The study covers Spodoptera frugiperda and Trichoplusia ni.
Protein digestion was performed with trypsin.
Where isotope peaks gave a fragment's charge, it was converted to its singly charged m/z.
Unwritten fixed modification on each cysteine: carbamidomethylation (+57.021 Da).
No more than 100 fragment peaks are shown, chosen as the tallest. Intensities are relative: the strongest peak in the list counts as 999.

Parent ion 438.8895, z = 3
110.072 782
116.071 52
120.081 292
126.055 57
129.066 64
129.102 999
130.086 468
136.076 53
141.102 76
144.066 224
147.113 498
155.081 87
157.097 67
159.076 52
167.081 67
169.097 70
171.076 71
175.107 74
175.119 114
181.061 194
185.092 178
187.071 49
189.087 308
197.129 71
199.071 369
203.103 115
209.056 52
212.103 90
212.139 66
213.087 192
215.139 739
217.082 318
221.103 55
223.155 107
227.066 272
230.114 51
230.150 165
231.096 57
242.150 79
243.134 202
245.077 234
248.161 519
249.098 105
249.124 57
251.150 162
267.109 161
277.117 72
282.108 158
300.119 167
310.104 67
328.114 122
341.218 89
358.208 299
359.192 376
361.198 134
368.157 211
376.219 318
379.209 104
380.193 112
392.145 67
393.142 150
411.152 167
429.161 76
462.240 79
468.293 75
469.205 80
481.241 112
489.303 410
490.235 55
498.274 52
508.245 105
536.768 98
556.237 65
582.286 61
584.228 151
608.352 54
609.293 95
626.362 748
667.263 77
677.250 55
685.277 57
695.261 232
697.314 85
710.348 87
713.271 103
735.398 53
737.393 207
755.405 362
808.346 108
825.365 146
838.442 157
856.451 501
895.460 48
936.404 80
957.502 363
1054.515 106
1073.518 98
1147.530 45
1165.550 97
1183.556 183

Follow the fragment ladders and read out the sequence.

The precursor has m/z 438.8895 and charge 3+, which gives a neutral mass of 1313.647 Da.

For the y series, read from the C-terminus and start from water plus a proton (19.018):
y1 147.113: +128.095 = K
y2 248.161: +101.048 = T
y3 376.219: +128.058 = Q
y4 489.303: +113.084 = L/I
y5 626.362: +137.059 = H
y6 755.405: +129.043 = E
y7 856.451: +101.046 = T
y8 957.502: +101.051 = T
Last y ion to whole peptide (MH+): 357.15 = residues not identified by this step

So far the sequence reads [357.15 Da]TTEHLQTK, with masses in place of the unread parts. Leu and Ile weigh the same, so both are written L.

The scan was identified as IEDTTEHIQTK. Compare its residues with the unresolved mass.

- IED: calculated 357.154, observed 357.15
The whole peptide comes to 1313.646 Da, against 1313.647 measured.

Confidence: confident
Peak identities:
* 110.072 = H immonium
* 116.071 = y_2-NH3++
* 129.102 = y_1-H2O
* 130.086 = y_1-NH3
* 147.113 = y_1
* 175.107 = int. TT-CO
* 185.092 = int. TT-H2O
* 189.087 = int. DT-CO
* 199.071 = int. DT-H2O
* 203.103 = int. TT
* 212.103 = int. QT-H2O
* 213.087 = int. TE-H2O
* 215.139 = a_2
* 217.082 = int. DT
* 223.155 = int. HI-CO
* 227.066 = int. ED-H2O
* 230.114 = int. QT
* 230.150 = y_2-H2O
* 231.096 = int. TE
* 242.150 = int. IQ
* 243.134 = b_2
* 245.077 = int. ED
* 248.161 = y_2
* 249.098 = int. EH-H2O
* 251.150 = int. HI
* 267.109 = int. EH
* 358.208 = y_3-H2O
* 359.192 = y_3-NH3
* 368.157 = int. TEH
* 376.219 = y_3
* 379.209 = int. HIQ
* 380.193 = int. EHI
* 469.205 = int. TTEH
* 481.241 = int. TEHI
* 489.303 = y_4
* 536.768 = y_9++
* 608.352 = y_5-H2O
* 626.362 = y_5
* 737.393 = y_6-H2O
* 755.405 = y_6
* 808.346 = b_7-H2O
* 838.442 = y_7-H2O
* 856.451 = y_7
* 957.502 = y_8
* 1054.515 = y_9-H2O
* 1183.556 = y_10-H2O